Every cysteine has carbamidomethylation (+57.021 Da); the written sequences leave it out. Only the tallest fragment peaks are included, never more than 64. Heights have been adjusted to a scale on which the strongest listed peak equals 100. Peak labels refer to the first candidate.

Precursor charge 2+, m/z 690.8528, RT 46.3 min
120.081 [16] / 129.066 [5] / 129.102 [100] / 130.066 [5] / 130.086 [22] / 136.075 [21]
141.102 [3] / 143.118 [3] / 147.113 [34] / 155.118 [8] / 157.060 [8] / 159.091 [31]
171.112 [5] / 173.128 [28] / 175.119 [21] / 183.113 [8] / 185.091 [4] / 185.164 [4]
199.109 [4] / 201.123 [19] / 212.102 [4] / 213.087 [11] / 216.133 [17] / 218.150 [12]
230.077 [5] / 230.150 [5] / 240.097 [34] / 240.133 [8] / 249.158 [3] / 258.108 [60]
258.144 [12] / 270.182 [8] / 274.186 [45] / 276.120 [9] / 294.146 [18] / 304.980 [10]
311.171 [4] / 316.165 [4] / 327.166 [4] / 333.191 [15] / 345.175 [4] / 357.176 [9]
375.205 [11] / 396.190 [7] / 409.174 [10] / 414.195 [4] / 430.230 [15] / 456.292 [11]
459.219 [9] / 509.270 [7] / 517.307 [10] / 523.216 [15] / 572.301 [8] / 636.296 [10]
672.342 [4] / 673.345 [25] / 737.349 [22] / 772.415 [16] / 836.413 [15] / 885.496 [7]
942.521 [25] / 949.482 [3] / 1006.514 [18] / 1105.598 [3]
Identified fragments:
147.113 y1
294.146 y2
409.174 y3
523.216 y4
636.296 y5
737.349 y6
836.413 y7
1006.514 y9
1105.598 y10
276.120 b3
129.102 y1-H2O
130.086 y1-NH3
230.150 y2-CH4SO
345.175 y3-CH4SO
459.219 y4-CH4SO
572.301 y5-CH4SO
673.345 y6-CH4SO
772.415 y7-CH4SO
885.496 y8-CH4SO
942.521 y9-CH4SO
157.060 b2-H2O
258.108 b3-H2O
357.176 b4-H2O
414.195 b5-H2O
240.133 int(TVG-H2O)
258.144 int(TVG)
270.182 int(VGL)
Likeliest peptide: SSTVGLVTLNDM(+15.99)K
Probability: 99%
Mods: oxidation on M12
Chemical formula: C57H101N15O22S
Calculated monoisotopic mass: 1379.6966 Da
Intensity explained: 54%
Cleavages seen: 9 of 12
Observed mass: 1379.691 Da

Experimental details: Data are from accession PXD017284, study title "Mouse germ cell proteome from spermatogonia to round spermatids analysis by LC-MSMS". The sample derives from Mus musculus. Experimental condition: material: male germ cells; fraction: fraction 3. The digesting enzyme was trypsin. MS instrument: Q Exactive HF | fragmentation: HCD.